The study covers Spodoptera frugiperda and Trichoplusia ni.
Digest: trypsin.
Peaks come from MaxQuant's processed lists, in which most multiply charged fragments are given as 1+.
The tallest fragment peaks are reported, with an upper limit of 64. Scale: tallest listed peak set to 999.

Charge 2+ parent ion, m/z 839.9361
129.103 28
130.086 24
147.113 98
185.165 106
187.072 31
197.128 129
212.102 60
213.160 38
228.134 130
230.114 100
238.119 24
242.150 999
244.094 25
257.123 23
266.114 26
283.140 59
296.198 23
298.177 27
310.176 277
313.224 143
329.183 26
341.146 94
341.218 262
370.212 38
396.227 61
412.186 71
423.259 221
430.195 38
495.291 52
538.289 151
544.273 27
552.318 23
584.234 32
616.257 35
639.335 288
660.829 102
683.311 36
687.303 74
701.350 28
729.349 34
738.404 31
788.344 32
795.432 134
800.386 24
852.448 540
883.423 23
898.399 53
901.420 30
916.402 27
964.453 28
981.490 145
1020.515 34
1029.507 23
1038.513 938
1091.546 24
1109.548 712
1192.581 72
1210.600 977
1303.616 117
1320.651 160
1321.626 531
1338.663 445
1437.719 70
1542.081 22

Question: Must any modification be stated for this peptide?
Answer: No, there is none to report.

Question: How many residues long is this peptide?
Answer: Its length is 17 residues.

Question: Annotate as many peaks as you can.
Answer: 129.103 is y(1)-18, 130.086 is y(1)-17, 147.113 is y(1), 185.165 is internal LV-28, 187.072 is internal GE, 212.102 is internal QT-18, 213.160 is internal LV, 228.134 is internal VQ, 230.114 is internal QT, 242.150 is b(3), 244.094 is internal GEG, 310.176 is y(2), 313.224 is a(4), 329.183 is internal VQT, 341.218 is b(4), 423.259 is y(3), 538.289 is y(4), 552.318 is b(6)-18, 639.335 is y(5), 660.829 is y(13)-18^2, 738.404 is y(6), 795.432 is y(7), 852.448 is y(8), 981.490 is y(9), 1038.513 is y(10), 1091.546 is y(11)-18, 1109.548 is y(11), 1192.581 is y(12)-18, 1210.600 is y(12), 1320.651 is y(13)-18, 1321.626 is y(13)-17, 1338.663 is y(13), 1437.719 is y(14)

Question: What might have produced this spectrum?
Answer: GALVQTAGEGGVTDIYK - 0.99